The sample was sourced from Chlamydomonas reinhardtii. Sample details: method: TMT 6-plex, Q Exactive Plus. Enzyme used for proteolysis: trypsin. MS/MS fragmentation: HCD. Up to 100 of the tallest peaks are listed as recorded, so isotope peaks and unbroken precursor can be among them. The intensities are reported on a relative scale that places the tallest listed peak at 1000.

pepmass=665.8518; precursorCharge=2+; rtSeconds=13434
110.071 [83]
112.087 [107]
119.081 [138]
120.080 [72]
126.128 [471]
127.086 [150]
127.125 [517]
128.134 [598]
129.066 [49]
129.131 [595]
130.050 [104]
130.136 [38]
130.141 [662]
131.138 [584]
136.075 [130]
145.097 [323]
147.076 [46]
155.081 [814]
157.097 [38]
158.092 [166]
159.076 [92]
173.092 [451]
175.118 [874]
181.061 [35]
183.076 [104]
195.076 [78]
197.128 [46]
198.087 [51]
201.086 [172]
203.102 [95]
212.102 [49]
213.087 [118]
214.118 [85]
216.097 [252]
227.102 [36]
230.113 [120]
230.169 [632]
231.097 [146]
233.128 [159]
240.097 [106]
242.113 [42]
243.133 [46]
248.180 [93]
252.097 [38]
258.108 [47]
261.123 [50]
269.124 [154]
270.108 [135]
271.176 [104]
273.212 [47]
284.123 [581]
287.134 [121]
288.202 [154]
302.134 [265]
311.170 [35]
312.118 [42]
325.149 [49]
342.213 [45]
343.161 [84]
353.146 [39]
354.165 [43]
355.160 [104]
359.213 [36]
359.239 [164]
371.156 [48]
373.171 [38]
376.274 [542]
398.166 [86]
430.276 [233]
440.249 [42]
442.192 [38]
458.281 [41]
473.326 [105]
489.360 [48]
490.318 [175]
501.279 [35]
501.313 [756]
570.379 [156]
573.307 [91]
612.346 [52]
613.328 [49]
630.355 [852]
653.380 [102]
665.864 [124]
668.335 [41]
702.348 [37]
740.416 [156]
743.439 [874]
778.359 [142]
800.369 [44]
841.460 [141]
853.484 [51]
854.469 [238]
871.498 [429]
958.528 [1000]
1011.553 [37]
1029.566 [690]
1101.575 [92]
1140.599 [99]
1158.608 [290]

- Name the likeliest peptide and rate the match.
  1. ATEASQLEAAALR - confident, 99%

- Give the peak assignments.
  y1 at 175.118 | y2 at 288.202 | y3 at 359.239 | y4 at 430.276 | y5 at 501.313 | y6 at 630.355 | y7 at 743.439 | y8 at 871.498 | y9 at 958.528 | y10 at 1029.566 | y11 at 1158.608 | b2 at 173.092 | b3 at 302.134 | b4 at 373.171 | y1-NH3 at 158.092 | y2-NH3 at 271.176 | y3-NH3 at 342.213 | y6-H2O at 612.346 | y6-NH3 at 613.328 | y8-H2O at 853.484 | y8-NH3 at 854.469 | y10-H2O at 1011.553 | y11-H2O at 1140.599 | b2-H2O at 155.081 | b3-H2O at 284.123 | b4-H2O at 355.160 | b5-H2O at 442.192 | a2 at 145.097 | int(AS) at 159.076 | int(EA-H2O) at 183.076 | int(SQ-H2O) at 198.087 | int(EA) at 201.086 | int(TE-CO) at 203.102 | int(TE-H2O) at 213.087 | int(AAA) at 214.118 | int(SQ) at 216.097 | int(TE) at 231.097 | int(LE) at 243.133 | int(ASQ-H2O) at 269.124 | int(ASQ) at 287.134 | int(EAAA) at 343.161 | imm. R-NH3 at 112.087 | tag reporter at 126.128 | tag reporter at 127.125 | tag reporter at 128.134 | tag reporter at 129.131 | tag reporter at 130.136 | tag reporter at 130.141 | tag reporter at 131.138

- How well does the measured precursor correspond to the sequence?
  The theoretical m/z is 665.8517, which gives an error of +0.2 ppm.

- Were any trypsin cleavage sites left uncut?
  Zero missed sites.